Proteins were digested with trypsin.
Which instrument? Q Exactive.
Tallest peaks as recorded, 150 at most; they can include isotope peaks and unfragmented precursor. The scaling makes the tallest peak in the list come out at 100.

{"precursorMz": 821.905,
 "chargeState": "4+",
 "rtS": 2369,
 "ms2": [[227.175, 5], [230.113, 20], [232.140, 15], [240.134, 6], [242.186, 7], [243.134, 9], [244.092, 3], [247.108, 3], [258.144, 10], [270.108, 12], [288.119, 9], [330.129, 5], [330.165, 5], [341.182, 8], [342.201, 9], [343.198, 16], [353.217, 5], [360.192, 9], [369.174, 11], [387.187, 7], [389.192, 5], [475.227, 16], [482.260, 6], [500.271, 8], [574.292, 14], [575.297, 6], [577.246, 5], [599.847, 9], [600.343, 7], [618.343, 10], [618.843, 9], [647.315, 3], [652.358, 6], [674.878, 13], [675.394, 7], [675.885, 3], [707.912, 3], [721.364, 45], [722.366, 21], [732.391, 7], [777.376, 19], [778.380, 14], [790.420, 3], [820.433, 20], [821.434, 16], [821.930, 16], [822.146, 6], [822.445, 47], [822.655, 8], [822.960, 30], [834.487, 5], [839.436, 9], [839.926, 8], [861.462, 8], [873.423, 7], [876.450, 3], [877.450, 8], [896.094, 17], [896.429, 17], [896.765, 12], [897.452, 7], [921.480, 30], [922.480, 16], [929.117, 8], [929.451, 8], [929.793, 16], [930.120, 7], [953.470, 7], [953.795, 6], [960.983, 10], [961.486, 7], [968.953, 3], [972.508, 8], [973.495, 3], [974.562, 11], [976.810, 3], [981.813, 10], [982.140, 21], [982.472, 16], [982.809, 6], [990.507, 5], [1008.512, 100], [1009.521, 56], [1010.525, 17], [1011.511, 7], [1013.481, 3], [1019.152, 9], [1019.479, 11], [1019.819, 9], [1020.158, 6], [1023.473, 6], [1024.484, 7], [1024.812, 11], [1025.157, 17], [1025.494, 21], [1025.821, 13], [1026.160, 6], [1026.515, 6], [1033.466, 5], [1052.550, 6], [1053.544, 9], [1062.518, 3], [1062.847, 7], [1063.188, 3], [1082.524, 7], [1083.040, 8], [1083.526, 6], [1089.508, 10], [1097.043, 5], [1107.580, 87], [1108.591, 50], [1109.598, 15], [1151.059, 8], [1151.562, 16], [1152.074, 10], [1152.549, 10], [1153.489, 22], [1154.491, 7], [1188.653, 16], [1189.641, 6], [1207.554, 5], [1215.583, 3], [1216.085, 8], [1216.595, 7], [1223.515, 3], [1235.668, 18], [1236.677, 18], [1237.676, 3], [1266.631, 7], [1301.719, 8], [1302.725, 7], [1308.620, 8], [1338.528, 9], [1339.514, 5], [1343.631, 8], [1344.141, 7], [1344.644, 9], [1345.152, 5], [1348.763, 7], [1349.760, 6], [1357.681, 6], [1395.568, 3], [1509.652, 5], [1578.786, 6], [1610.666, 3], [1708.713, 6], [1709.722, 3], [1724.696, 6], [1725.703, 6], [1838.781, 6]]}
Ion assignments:
mz,ion
232.14,y2
475.23,y4
574.29,y5
721.36,y6
921.48,y8
1008.51,y9
1107.58,y10
1235.67,y11
618.34,y11++
1348.76,y12
674.88,y12++
732.39,y13++
1578.79,y14
839.44,y15++
960.98,y18++
1082.52,y20++
1151.06,y21++
1215.58,y22++
1343.63,y25++
896.09,y25+++
929.12,y26+++
981.81,y28+++
1062.52,y30+++
342.20,b3
500.27,b5
1089.51,b21++
990.51,y9-H2O
482.26,b5-H2O
652.36,b7-H2O
240.13,int. SAV-H2O
242.19,int. LK
243.13,int. LE
244.09,int. NE
258.14,int. SAV
270.11,int. ESA-H2O
288.12,int. ESA
330.13,int. DVD
330.17,int. LES
387.19,int. ESAV
575.30,y5 isotope
618.84,y11++ isotope
722.37,y6 isotope
896.43,y25+++ isotope
896.77,y25+++ 2nd isotope
922.48,y8 isotope
929.45,y26+++ isotope
929.79,y26+++ 2nd isotope
930.12,y26+++ 3rd isotope
961.49,y18++ isotope
982.14,y28+++ isotope
982.47,y28+++ 2nd isotope
982.81,y28+++ 3rd isotope
1009.52,y9 isotope
1010.53,y9 2nd isotope
1062.85,y30+++ isotope
1063.19,y30+++ 2nd isotope
1108.59,y10 isotope
1109.60,y10 2nd isotope
1151.56,y21++ isotope
1216.09,y22++ isotope
1216.60,y22++ 2nd isotope
1236.68,y11 isotope
1237.68,y11 2nd isotope
1344.14,y25++ isotope
1344.64,y25++ 2nd isotope
1345.15,y25++ 3rd isotope
1349.76,y12 isotope
Interpretation: VLESAVANAEHNEGADVDDLKVSTVFVNEGR (confidence 99%)
PTMs: none | Elemental formula: C139H222N40O52 | Calculated monoisotopic mass: 3283.5957 Da | Precursor neutral mass: 3283.591 Da | Residues whose order the peaks leave open: L2-E3, S4-A5, A7-A9, N12-E13, G14-D16, T24-V25, N28-E29, G30-R31